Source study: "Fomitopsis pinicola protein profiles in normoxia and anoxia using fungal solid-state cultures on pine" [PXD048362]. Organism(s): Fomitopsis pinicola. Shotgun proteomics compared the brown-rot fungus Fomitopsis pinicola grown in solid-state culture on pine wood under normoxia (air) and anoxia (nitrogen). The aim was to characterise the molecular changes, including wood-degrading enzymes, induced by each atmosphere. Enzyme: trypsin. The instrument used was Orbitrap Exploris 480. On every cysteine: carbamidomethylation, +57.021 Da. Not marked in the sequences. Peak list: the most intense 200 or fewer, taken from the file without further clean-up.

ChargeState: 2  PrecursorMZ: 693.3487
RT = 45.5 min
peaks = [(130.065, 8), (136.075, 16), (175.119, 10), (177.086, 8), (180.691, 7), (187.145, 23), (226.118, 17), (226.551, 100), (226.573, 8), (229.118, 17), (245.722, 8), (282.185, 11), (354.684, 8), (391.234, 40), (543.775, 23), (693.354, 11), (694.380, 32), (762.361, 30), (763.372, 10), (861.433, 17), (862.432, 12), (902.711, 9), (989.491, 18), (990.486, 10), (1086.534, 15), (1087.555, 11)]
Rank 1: IDAPGAVSEEELR
Match confidence: 99%
Runners-up: none close
Chemical formula: C58H96N16O23 | Calculated monoisotopic mass: 1384.6834 Da | Precursor mass error: -0.4 ppm | Backbone bonds with an ion: 6 of 12 | Order not fixed by the main ion series: I1-D2, G5-A6, S8-L12
Interpreted peaks: y1 175.119 | int(APG) 226.118 | b2 229.118 | y10++ 543.775 | parent++ 693.354 | y6 762.361 | y7 861.433 | y7 isotope 862.432 | y9 989.491 | y9 isotope 990.486 | y10 1086.534